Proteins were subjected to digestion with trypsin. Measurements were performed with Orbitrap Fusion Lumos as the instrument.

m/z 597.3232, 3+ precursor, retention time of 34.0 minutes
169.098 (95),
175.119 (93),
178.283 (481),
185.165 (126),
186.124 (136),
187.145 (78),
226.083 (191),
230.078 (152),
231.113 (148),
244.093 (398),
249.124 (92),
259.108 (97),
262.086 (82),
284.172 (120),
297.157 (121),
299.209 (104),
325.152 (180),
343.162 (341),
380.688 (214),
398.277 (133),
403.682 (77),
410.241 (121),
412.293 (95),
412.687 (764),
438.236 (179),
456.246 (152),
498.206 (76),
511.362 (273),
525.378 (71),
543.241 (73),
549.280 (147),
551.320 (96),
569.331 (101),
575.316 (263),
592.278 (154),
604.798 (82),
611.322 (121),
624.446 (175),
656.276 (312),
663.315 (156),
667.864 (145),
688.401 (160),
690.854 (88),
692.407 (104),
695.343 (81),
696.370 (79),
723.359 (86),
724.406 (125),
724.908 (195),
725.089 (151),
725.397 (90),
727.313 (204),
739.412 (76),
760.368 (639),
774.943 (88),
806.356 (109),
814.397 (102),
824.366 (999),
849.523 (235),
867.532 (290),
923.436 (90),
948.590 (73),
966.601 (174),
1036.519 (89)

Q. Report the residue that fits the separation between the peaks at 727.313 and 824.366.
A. A residue mass of 97.053, that of proline (P), matches the observed gap of 97.053.

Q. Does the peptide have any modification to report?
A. Yes, the following: oxidation on M15 and oxidation on M16.

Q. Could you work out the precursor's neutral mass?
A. The calculation (m/z − 1.00728) × 3 returns 1788.948 Da.

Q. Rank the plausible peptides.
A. ENVIIGKLVPAGTGM(+15.99)M(+15.99)K
How sure: very strong
Also possible: none

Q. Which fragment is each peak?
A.
mz,ion
169.098,int(PA)
186.124,int(GK)
226.083,b2-H2O
244.093,b2
299.209,int(IGK)
325.152,b3-H2O
343.162,b3
380.688,y8-CH4SO(2+)
398.277,int(GKLV)
403.682,y8-H2O(2+)
412.293,int(IIGK)
412.687,y8(2+)
438.236,b4-H2O
456.246,b4
498.206,y4
551.320,b5-H2O
569.331,b5
592.278,y6-CH4SO
611.322,y12(2+)
656.276,y6
663.315,y7-CH4SO
667.864,y13(2+)
692.407,y14-CH4SO(2+)
724.406,y14(2+)
724.908,y14(2+) 13C
727.313,y7
760.368,y8-CH4SO
806.356,y8-H2O
824.366,y8
849.523,b8-H2O
867.532,b8
923.436,y9
948.590,b9-H2O
966.601,b9
1036.519,y10